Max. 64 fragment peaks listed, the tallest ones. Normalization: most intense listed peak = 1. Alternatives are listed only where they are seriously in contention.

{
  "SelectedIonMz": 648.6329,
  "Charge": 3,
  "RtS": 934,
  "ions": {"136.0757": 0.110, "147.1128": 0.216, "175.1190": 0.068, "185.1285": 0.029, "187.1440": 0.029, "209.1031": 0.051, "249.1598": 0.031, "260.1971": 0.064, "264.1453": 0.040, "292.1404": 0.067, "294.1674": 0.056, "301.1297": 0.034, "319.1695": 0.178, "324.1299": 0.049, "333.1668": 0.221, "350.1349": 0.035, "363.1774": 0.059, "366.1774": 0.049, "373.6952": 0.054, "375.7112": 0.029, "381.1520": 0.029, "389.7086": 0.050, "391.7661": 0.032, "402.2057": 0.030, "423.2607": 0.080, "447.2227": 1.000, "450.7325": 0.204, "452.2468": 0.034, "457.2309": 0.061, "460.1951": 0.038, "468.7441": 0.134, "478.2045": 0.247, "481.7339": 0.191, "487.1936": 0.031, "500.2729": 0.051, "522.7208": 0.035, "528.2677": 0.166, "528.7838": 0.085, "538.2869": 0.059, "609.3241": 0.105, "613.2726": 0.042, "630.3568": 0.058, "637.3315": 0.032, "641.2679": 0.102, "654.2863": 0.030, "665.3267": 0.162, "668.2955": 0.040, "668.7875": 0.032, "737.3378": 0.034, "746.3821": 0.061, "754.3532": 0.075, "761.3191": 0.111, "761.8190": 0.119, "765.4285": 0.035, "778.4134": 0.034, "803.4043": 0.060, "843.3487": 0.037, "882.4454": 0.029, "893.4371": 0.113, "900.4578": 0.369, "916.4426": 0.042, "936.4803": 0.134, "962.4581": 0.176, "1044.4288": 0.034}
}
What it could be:
1. RHYAHIDC[Trioxidation]PGHADYIK | 0.90
Modifications: trioxidation on C8 | Chemical formula: C84H122N26O26S | Monoisotopic mass: 1942.8744 Da | Mass error: +1.3 ppm | Intensity explained: 73% | Backbone bonds with an ion: 14 of 15 | Precursor neutral mass: 1942.877 Da | Order taken from the database: R1-H2
Annotation: b7++ 447.2227 | y8 900.4578 | internal PGHAD 478.2045 | b5++ 333.1668 | y1 147.1128 | y8++ 450.7325 | b4 528.2677 | b5 665.3267 | b13++ isotope 761.8190 | b7 893.4371 | b13++ 761.3191 | imm(Y) 136.0757 | y5 609.3241 | internal PGHADY 641.2679 | y3 423.2607 | internal PGH 292.1404 | y2 260.1971 | y6 746.3821 | b3 457.2309 | y7 803.4043 | y4 538.2869 | internal PGHA 363.1774 | b2 294.1674 | y6++ 373.6952 | a4 500.2729 | internal AH 209.1031 | b6++ 389.7086 | internal HID 366.1774 | internal HAD 324.1299 | internal ADY 350.1349 | b8++ 522.7208 | b8 1044.4288 | b6 778.4134 | internal HY 301.1297 | a5 637.3315 | internal HADY 487.1936 | y7++ 402.2057 | y8-H2O 882.4454 | internal GHAD 381.1520

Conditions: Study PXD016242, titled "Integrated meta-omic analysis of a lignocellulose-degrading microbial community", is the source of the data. The sample: organism: SEM1b microbial consortium (Ruminiclostridium thermocellum, Coprothermobacter proteolyticus, Methanothermobacter thermautotrophicus and others); material: cells from culture; medium: spruce cellulose medium; time: 23 h. The sample was digested using trypsin. Spectra were recorded on Q Exactive using HCD fragmentation.